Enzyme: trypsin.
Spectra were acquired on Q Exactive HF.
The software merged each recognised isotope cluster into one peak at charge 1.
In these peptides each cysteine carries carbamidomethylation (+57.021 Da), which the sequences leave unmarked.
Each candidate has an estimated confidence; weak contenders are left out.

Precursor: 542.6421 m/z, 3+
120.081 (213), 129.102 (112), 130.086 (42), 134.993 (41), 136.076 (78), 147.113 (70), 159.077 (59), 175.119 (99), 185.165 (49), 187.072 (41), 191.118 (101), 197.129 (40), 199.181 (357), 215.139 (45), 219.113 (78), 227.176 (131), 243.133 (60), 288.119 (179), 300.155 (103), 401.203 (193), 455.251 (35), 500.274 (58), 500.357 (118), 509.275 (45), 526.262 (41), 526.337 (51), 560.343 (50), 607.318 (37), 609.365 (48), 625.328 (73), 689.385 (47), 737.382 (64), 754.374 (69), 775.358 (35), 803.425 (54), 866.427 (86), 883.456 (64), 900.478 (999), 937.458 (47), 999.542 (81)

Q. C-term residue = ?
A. Lysine, symbol K.

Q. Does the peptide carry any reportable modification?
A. None to report.

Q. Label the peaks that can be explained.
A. [(147.113, "y1 +K"), (560.343, "y5"), (689.385, "y6 +E"), (803.425, "y7 +N"), (900.478, "y8 +P"), (999.542, "y9 +V"), (500.274, "y9++"), (227.176, "b2 +LL"), (129.102, "y1-H2O"), (130.086, "y1-NH3"), (883.456, "y8-NH3"), (609.365, "b6-H2O"), (199.181, "a2"), (159.077, "TG internal"), (187.072, "GE internal"), (197.129, "VP internal"), (215.139, "LT internal"), (243.133, "EL internal"), (288.119, "TGE internal"), (300.155, "GEL internal"), (401.203, "LTGE internal"), (526.262, "PNEGK internal"), (625.328, "PNEGKV internal")]

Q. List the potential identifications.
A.
1. LLTGELVPNEGKVEK: 99%

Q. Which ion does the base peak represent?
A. The signal at m/z 900.478 corresponds to y8, namely the last 8 residues (PNEGKVEK), charge 1+.